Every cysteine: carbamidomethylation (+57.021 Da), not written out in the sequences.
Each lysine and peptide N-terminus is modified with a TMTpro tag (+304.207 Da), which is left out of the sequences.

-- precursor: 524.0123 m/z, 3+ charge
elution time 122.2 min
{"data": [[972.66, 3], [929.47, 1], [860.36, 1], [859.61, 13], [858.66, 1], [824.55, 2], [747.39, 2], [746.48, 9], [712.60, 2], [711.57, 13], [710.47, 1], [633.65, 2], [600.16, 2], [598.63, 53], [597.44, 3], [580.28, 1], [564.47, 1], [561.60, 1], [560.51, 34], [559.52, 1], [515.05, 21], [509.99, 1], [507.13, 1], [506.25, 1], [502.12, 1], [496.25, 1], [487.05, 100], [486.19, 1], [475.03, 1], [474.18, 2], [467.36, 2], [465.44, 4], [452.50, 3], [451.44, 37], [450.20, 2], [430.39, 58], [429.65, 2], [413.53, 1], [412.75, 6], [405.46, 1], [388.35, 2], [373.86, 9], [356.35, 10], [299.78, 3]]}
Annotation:
mz,ion
451.44,y1 +K
598.63,y2 +F
299.78,y2^2+
711.57,y3 +L
356.35,y3^2+
412.75,y4^2+ +I
633.65,b3 +TNL
746.48,b4 +L
373.86,b4^2+
859.61,b5 +I
430.39,b5^2+
972.66,b6 +L
487.05,b6^2+
560.51,b7^2+ +F
452.50,y1 isotope
712.60,y3 isotope
747.39,b4 isotope
Assignment: TNLLILFK
ID confidence: secure, 99%
Monoisotopic mass: 1569.0151 Da | Bonds covered: 5 of 7 | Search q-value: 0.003 | Protein: Lupus La protein homolog (Ssb, P32067) | Protein's organism: Mus musculus | Precursor neutral mass: 1569.015 Da | Order not shown by the fragments: T1-L3

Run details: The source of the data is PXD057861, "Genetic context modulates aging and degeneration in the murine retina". The sample material stems from Mus musculus. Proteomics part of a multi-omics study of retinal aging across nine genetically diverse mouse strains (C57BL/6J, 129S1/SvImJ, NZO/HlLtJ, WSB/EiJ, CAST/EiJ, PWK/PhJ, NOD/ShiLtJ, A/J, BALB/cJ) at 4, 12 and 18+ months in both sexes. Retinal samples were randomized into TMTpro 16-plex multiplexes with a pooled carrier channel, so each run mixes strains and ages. Protein digestion was performed with trypsin. The mass spectrometer used was Orbitrap Eclipse, with CID as the fragmentation method. Expect fragment mass errors of up to 0.5 m/z.